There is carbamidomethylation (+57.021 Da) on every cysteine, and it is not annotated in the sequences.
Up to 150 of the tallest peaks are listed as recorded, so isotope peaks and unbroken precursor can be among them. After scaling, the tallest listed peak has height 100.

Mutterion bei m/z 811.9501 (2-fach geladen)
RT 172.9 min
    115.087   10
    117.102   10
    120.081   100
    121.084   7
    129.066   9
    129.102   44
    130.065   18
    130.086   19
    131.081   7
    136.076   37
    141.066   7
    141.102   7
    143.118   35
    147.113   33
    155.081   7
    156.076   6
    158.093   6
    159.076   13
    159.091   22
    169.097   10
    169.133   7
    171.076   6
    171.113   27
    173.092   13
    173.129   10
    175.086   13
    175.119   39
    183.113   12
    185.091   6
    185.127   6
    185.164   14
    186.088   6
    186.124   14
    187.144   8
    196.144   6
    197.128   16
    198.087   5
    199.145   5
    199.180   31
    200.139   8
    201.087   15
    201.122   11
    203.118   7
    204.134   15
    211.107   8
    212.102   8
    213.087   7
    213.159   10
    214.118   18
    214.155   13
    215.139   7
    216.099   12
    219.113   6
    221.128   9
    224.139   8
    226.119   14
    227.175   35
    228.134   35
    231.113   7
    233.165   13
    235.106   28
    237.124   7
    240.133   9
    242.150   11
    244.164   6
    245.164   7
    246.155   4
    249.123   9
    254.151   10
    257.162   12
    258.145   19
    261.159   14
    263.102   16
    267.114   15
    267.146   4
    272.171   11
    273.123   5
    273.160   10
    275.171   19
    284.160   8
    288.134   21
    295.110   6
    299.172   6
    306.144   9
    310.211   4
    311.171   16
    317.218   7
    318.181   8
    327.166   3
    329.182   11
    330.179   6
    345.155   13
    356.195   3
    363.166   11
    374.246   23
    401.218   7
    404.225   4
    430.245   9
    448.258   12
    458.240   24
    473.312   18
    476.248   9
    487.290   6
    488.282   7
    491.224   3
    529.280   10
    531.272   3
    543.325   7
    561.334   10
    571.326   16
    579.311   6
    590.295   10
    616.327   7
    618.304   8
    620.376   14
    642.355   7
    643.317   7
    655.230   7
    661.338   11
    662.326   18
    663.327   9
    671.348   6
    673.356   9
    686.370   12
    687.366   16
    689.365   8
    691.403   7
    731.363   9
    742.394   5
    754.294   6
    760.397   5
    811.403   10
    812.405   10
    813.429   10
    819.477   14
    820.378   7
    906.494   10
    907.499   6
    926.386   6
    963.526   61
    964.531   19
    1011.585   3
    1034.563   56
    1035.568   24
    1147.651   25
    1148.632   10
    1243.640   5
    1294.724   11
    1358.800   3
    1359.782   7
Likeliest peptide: GIGTFLAGSGAAFVVQK
Match probability: 0.99
Modified residues: none; Molecular formula: C75H119N19O21; Calculated mass: 1621.8828 Da; Matched intensity: 42%; Protein: Transmembrane protein 141 (TMEM141, H0YVT3); Neutral mass: 1621.886 Da; Residues whose order the peaks leave open: G1-I2, G10-A11
Labelled peaks:
imm. F: 120.081
y10: 963.526
y11: 1034.563
y1-H2O: 129.102
a2: 143.118
b3: 228.134
y1: 147.113
b2: 171.113
y12: 1147.651
b5-H2O: 458.240
y11 iso1: 1035.568
y3: 374.246
internal GTF-H2O: 288.134
y10 iso1: 964.531
y2-NH3: 258.145
y1-NH3: 130.086
y2: 275.171
y4: 473.312
b4-H2O: 311.171
b6-H2O: 571.326
y5: 620.376
y8: 819.477
internal AGS: 216.099
y2-H2O: 257.162
a5: 448.258
y13: 1294.724
internal LAG: 242.150
b4: 329.182
y9: 906.494
internal GTF: 306.144
b5: 476.248
a3: 200.139
internal AFV: 318.181
y6: 691.403
b7-H2O: 642.355
imm. F iso1: 121.084
y9 iso1: 907.499
internal AGS-H2O: 198.087

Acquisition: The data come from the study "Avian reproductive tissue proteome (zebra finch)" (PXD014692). Sample from Taeniopygia guttata. Proteins were proteolysed with trypsin. Note that the data were acquired on Q Exactive with HCD fragmentation.